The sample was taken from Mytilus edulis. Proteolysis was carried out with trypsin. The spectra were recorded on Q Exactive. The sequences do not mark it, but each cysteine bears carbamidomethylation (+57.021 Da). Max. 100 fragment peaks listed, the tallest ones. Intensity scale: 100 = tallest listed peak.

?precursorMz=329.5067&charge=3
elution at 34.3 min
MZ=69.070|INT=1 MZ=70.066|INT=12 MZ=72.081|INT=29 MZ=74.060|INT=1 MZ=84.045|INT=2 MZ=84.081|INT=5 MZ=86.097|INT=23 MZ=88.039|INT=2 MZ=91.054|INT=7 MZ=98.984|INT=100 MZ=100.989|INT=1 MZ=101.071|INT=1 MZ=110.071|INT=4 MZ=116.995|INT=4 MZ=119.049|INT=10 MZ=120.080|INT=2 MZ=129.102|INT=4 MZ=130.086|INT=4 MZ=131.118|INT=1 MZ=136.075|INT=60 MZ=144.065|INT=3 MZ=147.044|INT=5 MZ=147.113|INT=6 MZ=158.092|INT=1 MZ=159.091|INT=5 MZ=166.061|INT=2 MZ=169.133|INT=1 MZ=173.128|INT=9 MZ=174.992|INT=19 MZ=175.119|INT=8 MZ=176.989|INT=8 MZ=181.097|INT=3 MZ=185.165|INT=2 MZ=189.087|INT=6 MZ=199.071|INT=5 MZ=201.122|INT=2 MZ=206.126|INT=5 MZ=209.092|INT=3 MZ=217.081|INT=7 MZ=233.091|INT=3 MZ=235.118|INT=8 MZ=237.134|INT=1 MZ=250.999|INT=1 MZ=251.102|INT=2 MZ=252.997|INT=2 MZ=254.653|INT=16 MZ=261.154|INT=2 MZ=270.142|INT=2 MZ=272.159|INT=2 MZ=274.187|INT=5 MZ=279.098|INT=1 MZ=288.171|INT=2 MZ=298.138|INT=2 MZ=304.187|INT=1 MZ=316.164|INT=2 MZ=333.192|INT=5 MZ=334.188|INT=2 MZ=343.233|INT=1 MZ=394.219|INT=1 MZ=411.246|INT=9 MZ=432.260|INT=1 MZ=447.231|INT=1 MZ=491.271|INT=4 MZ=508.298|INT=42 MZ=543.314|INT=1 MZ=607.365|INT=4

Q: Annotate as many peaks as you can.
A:
175.119: y(1)
274.187: y(2)
411.246: y(3)
206.126: y(3)++
508.298: y(4)
254.653: y(4)++
607.365: y(5)
304.187: y(5)++
279.098: b(2)
158.092: y(1)-NH3
394.219: y(3)-NH3
491.271: y(4)-NH3
251.102: a(2)
173.128: internal TV-CO
189.087: internal DT-CO
199.071: internal DT-H2O
201.122: internal TV
217.081: internal DT
235.118: internal PH
237.134: internal HV
334.188: internal VPH
70.066: imm P
72.081: imm V
74.060: imm T
88.039: imm D
110.071: imm H
136.075: imm Y

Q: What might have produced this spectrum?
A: YDTVPHVR (prob. 99%)

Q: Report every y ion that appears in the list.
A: y1, y2, y3, y4 and y5.

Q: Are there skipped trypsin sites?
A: The peptide contains none.

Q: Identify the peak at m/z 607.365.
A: The ion y(5) gives the peak at m/z 607.365; it corresponds to the last 5 residues (VPHVR), charge 1+.